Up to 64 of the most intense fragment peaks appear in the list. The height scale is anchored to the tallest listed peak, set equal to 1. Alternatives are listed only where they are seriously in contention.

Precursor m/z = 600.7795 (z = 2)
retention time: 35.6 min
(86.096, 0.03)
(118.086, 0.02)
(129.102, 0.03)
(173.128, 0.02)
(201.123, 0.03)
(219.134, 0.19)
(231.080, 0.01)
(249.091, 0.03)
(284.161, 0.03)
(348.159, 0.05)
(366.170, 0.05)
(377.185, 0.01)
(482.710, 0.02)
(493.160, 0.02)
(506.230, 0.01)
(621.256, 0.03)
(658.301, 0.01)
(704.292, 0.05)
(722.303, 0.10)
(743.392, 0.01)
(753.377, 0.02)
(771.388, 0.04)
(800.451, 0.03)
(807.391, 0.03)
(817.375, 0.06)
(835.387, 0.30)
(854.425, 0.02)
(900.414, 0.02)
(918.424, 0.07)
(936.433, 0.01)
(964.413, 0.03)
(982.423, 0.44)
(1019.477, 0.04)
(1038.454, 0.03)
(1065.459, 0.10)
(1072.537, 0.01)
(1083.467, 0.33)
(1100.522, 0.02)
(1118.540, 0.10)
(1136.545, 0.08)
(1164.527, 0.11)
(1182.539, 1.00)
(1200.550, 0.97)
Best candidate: [-17.0265]-QTWHWLM[+15.9949]TV, 99%
Chemical formula: C57H77N13O14S
Calculated mass: 1199.5434 Da
Precursor mass error: +0.9 ppm
Matched intensity: 63%
Bonds covered: 4 of 8
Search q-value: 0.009
Protein: Probable phospholipid-transporting ATPase IIA (ATP9A, O75110)
Residues: 974-982
Precursor neutral mass: 1199.544 Da
Order not shown by the fragments: Q1-W5
Assigned peaks: 118.086 [y1+]; 219.134 [y2+]; 366.170 [y3+]; 722.303 [b5+]; 835.387 [b6+]; 982.423 [b7+]; 1083.467 [b8+]; 201.123 [y2-H2O+]; 348.159 [y3-H2O+]; 704.292 [b5-H2O+]; 817.375 [b6-H2O+]; 918.424 [b7-CH4SO+]; 964.413 [b7-H2O+]; 482.710 [b7-H2O++]; 1019.477 [b8-CH4SO+]; 1065.459 [b8-H2O+]; 807.391 [a6+]; 1200.550 [prec+]; 86.096 [immonium L/I]

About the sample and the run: Species of origin: Homo sapiens. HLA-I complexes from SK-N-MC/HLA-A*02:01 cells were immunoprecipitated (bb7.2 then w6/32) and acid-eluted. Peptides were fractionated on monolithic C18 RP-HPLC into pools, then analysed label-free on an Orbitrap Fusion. Conditions of this sample: run type: fraction series; strain: SK-N-MC expressing HLA-A*02:01; material: cells; health: Ewing sarcoma; treatment: untreated; extract: HLA class I peptides (bb7.2 immunoprecipitation); fraction: 2. The peptides went into the measurement without being digested by a protease. Measured on Orbitrap Fusion.